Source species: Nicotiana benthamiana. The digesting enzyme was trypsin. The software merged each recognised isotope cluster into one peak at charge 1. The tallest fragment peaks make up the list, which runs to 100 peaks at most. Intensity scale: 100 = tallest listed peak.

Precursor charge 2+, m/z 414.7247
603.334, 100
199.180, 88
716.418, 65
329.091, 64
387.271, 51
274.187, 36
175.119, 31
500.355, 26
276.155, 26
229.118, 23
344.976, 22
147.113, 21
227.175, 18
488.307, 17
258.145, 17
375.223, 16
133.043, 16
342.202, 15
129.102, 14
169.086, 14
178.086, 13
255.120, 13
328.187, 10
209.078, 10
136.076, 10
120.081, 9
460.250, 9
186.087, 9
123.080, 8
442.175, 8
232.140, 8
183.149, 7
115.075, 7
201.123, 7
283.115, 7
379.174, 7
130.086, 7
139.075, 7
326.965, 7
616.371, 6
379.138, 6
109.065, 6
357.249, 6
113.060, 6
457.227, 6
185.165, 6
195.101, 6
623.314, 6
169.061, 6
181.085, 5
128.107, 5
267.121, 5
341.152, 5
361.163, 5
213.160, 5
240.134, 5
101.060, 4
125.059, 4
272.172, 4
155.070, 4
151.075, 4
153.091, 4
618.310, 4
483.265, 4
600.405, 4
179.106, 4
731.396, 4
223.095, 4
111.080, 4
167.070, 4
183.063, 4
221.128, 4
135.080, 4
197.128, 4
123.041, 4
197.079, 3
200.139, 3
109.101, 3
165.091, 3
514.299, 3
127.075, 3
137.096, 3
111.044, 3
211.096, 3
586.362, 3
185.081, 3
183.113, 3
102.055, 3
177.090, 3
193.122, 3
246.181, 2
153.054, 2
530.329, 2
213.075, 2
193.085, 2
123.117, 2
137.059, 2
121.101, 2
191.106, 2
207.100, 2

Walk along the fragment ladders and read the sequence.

A precursor at m/z 414.7247 with charge 2+ means a neutral mass of 827.435 Da.

The y series is read from the C-terminus and starts from water plus a proton (19.018):
y1 175.119: +156.101 = R
y2 274.187: +99.068 = V
y3 387.271: +113.084 = L/I
y4 500.355: +113.084 = L/I
MH+ - last y ion: 328.09 = a gap (residues unknown)

b ladder from the N-terminus, baseline proton = 1.007:
b 169.061: +168.054 = a gap (residues unknown)
b 329.091: +160.030 = C(+57.02)
b 442.175: +113.084 = L/I
How far from the last b ion to MH+ minus water? 368.26 = a gap (residues unknown)

Putting the steps together: [168.054 Da]C[Carbamidomethyl]LLVR. This is not a full sequence. Read L as L or I.

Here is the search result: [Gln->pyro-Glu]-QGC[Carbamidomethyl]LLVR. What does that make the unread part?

Gap 168.054 -> [Gln->pyro-Glu]-QG (168.053)
Its calculated mass is 827.432 Da, and the precursor gives 827.435.

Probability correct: 0.95
Fragment annotation: 133.043 is imm C(cam) | 169.061 is b2 | 175.119 is y1 | 274.187 is y2 | 329.091 is b3 | 387.271 is y3 | 442.175 is b4 | 500.355 is y4